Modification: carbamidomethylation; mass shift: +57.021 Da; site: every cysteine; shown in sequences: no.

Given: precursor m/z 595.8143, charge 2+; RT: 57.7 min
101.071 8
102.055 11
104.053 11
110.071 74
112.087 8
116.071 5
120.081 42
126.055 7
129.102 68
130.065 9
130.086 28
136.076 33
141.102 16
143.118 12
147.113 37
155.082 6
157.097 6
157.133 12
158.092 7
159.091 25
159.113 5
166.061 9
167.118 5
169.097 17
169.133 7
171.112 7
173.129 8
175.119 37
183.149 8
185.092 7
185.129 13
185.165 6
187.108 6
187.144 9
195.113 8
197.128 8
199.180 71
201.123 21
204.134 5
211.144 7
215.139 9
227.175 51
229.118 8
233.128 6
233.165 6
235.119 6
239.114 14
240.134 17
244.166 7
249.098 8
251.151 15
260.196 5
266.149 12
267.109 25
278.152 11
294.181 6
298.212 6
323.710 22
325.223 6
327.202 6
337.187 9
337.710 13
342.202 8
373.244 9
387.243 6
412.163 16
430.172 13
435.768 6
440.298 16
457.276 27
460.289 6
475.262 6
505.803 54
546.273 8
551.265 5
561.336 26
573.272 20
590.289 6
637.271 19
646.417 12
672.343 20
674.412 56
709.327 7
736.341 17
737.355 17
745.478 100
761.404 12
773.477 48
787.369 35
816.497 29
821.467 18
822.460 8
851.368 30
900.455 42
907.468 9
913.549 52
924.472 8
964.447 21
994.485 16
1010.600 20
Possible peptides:
* ILIDVSNNM(ox)R	90%
Molecular formula: C49H87N15O17S
Calculated monoisotopic mass: 1189.6125 Da
Precursor error: +1.3 ppm
Intensity explained: 22%
Cleavages seen: 5 of 9
From protein: Metalloreductase STEAP2 (STEAP2, Q8NFT2)
Residues: 112-121
Species: Homo sapiens
Observed mass: 1189.614 Da
Residues whose order the peaks leave open: S6-M9
Marked peaks: y1+ (175.119); y5+ (637.271); y6+ (736.341); y7+ (851.368); y8+ (964.447); b2+ (227.175); y1-NH3+ (158.092); y5-CH4SO+ (573.272); y6-CH4SO+ (672.343); y7-CH4SO+ (787.369); y8-CH4SO+ (900.455); a2+ (199.180); imm M (104.053); imm R-NH3 (112.087)
Probable second peptide in the scan: GLLRPHVPPAAITTLAR (3+), giving b2+ (171.112); b4+ (440.298); y4+ (460.289); y5+ (561.336); b6+ (674.412); b7+ (773.477); y8+ (816.497); y9+ (913.549); y10+ (1010.600)

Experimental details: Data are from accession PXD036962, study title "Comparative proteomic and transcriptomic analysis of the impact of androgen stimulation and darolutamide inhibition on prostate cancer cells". Origin (species): Homo sapiens. The sample: strain: VCaP; material: prostate cancer cell line. Digest: trypsin. MS/MS on Q Exactive Plus, fragmentation by HCD.